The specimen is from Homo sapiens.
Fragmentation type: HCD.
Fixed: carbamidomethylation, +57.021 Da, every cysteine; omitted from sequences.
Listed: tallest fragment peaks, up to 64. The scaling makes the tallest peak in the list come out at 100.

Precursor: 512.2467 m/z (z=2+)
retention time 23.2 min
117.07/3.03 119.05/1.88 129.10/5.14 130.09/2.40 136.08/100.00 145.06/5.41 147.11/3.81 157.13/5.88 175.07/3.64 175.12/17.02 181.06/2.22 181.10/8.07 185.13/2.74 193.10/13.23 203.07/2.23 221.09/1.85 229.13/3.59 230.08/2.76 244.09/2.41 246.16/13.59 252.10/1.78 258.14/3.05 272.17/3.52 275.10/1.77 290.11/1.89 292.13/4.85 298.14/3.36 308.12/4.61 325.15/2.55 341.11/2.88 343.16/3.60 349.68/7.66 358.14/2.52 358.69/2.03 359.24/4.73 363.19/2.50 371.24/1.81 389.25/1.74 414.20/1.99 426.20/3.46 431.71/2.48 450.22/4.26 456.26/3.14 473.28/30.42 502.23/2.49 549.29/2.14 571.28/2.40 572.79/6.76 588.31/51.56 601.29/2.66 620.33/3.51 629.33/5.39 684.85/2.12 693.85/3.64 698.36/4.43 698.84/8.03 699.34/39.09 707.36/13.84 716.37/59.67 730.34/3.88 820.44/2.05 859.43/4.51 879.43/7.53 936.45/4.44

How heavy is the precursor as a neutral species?
With 1.00728 as the proton mass, (m/z − 1.00728) × 2 = 1022.479 Da.

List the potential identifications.
SGYQDNIAR
P(correct): 99%
Close rivals: none in contention

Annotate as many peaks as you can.
mz,ion
175.12,y1+
246.16,y2+
359.24,y3+
473.28,y4+
588.31,y5+
716.37,y6+
358.69,y6++
879.43,y7+
936.45,y8+
145.06,b2+
308.12,b3+
229.13,y2-NH3+
456.26,y4-NH3+
571.28,y5-NH3+
698.36,y6-H2O+
699.34,y6-NH3+
349.68,y6-H2O++
431.71,y7-NH3++
290.11,b3-H2O+
117.07,a2+
157.13,int IA-CO
185.13,int IA
193.10,int GY-CO
221.09,int GY
230.08,int DN
244.09,int QD
292.13,int YQ
343.16,int DNI
358.14,int QDN
414.20,int DNIA
136.08,immonium Y

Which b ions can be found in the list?
b2 and b3.